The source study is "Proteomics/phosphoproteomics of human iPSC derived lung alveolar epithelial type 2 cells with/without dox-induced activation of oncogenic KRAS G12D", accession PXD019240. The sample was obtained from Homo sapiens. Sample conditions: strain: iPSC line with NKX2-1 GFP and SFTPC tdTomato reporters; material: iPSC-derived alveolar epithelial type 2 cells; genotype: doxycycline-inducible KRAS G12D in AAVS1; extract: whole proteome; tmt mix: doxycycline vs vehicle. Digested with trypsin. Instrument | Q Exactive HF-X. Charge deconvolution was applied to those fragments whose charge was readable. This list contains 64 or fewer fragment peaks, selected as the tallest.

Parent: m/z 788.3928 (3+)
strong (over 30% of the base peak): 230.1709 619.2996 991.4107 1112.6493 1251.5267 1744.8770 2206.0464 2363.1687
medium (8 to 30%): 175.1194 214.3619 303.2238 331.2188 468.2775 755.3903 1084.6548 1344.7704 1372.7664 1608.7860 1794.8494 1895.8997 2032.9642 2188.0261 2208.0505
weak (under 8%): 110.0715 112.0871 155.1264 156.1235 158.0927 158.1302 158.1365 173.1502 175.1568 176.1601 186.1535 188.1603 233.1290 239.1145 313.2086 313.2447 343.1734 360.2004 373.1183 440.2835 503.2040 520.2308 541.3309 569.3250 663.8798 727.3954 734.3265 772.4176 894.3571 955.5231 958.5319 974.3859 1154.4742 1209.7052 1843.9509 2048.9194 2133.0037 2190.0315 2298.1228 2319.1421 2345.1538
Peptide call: [TMT6plex]-THTGEK[TMT6plex]PYPC[Carbamidomethyl]DVC[Carbamidomethyl]GQR (confidence 0.99)
Modified residues: a TMT 6/10/11-plex tag on the N-terminus, a TMT 6/10/11-plex tag on K6, carbamidomethylation on C10 and carbamidomethylation on C13; Chemical formula: C94[13C]8H161N27[15N]2O31S2; Error: +0.1 ppm; Matched intensity: 76%; Backbone bonds with an ion: 13 of 15; Order not shown by the fragments: G4-E5, G14-Q15
Peak identities:
110.0715	Imm-H
112.0871	Imm-R-NH3
158.0927	y1-NH3+
175.1194	y1+
230.1709	tag ion
239.1145	int(HT)
303.2238	a1+
331.2188	b1+
343.1734	y3-NH3+
360.2004	y3+
373.1183	int(PC[Carbamidomethyl]D)
440.2835	a2+
468.2775	b2+
503.2040	y4-NH3+
520.2308	y4+
541.3309	a3+
569.3250	b3+
619.2996	y5+
727.3954	a5+
734.3265	y6+
755.3903	b5+
894.3571	y7+
974.3859	y8-NH3+
991.4107	y8+
1084.6548	a6+
1112.6493	b6+
1154.4742	y9+
1209.7052	b7+
1251.5267	y10+
1344.7704	a8+
1372.7664	b8+
1608.7860	y11+
1744.8770	b11+
1794.8494	y13+
1843.9509	b12+
1895.8997	y14+
2032.9642	y15+
2363.1687	prec+